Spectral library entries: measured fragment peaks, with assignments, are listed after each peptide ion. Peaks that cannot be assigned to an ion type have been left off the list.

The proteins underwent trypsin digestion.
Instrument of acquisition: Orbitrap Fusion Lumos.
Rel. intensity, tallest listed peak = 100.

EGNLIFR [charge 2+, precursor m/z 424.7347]
102.055 [7.3] a1
112.087 [1.7] Imm-R-NH3
120.081 [7.9] Imm-F
158.092 [5.3] y1-NH3
159.077 [2.4] a2
169.061 [18.5] b2-H2O
172.072 [4.5] GN internal
175.119 [37.8] y1
187.071 [2.7] b2
199.181 [2.2] LI-CO internal
200.140 [4.8] NL-CO internal
227.175 [1.4] LI internal
228.135 [3.7] NL internal
283.104 [58.9] b3-H2O
285.156 [2.2] GNL internal
301.115 [5.8] b3
305.161 [19.6] y2-NH3
322.188 [100.0] y2
396.187 [11.4] b4-H2O
418.246 [3.2] y3-NH3
435.272 [72.7] y3
548.355 [28.2] y4
645.372 [5.2] y5-NH3
662.397 [14.4] y5
702.393 [4.6] y6-NH3
719.418 [16.4] y6
P(correct): 0.99

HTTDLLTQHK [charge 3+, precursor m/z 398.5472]
221.104 [4.0] b2-H2O
239.114 [17.4] b2
266.161 [15.9] y2-H2O
284.172 [38.1] y2
318.130 [4.3] TTD internal
322.150 [3.3] b3-H2O
349.163 [3.9] TQH-H2O internal
367.174 [18.5] TQH internal
394.221 [7.2] y3-H2O
395.206 [11.3] y3-NH3
412.232 [5.2] y3
437.179 [31.2] b4-H2O
455.189 [100.0] b4
495.266 [5.7] y4-H2O
513.279 [94.0] y4
540.279 [25.6] a5
550.263 [27.3] b5-H2O
568.273 [75.4] b5
608.350 [8.5] y5-H2O
626.364 [36.6] y5
663.348 [3.4] b6-H2O
681.356 [7.2] b6
854.476 [3.6] y7
1193.629 [6.4] parent
P(correct): 0.99

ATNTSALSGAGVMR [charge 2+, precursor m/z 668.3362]
155.081 [10.9] b2-H2O
158.092 [8.1] y1-NH3
173.091 [10.2] b2
175.118 [68.1] y1
198.086 [12.3] TN-H2O internal
216.097 [22.8] TN internal
269.125 [8.2] b3-H2O
462.248 [7.6] y4
573.283 [8.9] y6-NH3
590.305 [42.7] y6
660.313 [16.6] y7-NH3
677.335 [98.1] y7
790.420 [87.8] y8
861.453 [77.6] y9
948.483 [100.0] y10
1049.536 [33.7] y11
1163.575 [23.7] y12
P(correct): 0.99

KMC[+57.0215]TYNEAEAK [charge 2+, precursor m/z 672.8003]
129.102 [100.0] y1-H2O
130.086 [18.8] y1-NH3
136.076 [6.9] Imm-Y
147.113 [31.5] y1
200.140 [7.5] y2-H2O
201.088 [5.9] EA internal
201.124 [5.6] y2-NH3
218.150 [47.3] y2
243.116 [5.2] b2-NH3
244.093 [10.0] NE internal
260.143 [9.4] b2
262.086 [7.2] C[+57.0215]T internal
278.115 [5.1] YN internal
315.130 [7.0] NEA internal
329.183 [17.8] y3-H2O
347.194 [9.3] y3
418.232 [23.4] y4
420.175 [8.7] b3
425.151 [7.6] C[+57.0215]TY internal
508.207 [5.7] TYNE internal
529.264 [5.5] y5-H2O
539.198 [6.0] C[+57.0215]TYN internal
547.274 [11.6] y5
644.295 [5.7] y6-NH3
661.318 [20.5] y6
684.286 [9.7] b5
781.305 [7.3] b6-NH3
798.328 [10.1] b6
824.381 [32.7] y7
910.353 [6.9] b7-NH3
925.431 [26.2] y8
927.376 [17.9] b7
998.411 [25.8] b8
1068.437 [5.9] y9-NH3
1085.464 [68.7] y9
1127.456 [15.3] b9
1198.491 [6.6] b10
1216.506 [54.2] y10
1344.589 [60.9] parent
P(correct): 0.99

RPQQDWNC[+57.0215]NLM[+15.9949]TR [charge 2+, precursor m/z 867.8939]
157.108 [7.9] y1-H2O
158.092 [6.6] y1-NH3
175.119 [35.2] y1
259.140 [12.2] y2-NH3
276.166 [11.4] y2
463.217 [9.1] b7^2
608.278 [28.6] b5-NH3
625.305 [73.6] b5
746.361 [11.1] y6-CH4SO
794.360 [8.4] b6-NH3
811.380 [10.6] b6
908.393 [7.4] b7-NH3
925.425 [19.2] b7
1046.483 [75.5] y8-CH4SO
1057.466 [7.9] a8
1085.449 [8.9] b8
1161.504 [13.8] y9-CH4SO
1171.506 [20.6] a9
1199.500 [22.4] b9
1284.593 [47.5] a10
1289.564 [10.7] y10-CH4SO
1312.583 [10.3] b10
1395.628 [9.1] b11-CH4SO
1514.678 [44.5] y12-CH4SO
1734.776 [100.0] parent
P(correct): 0.99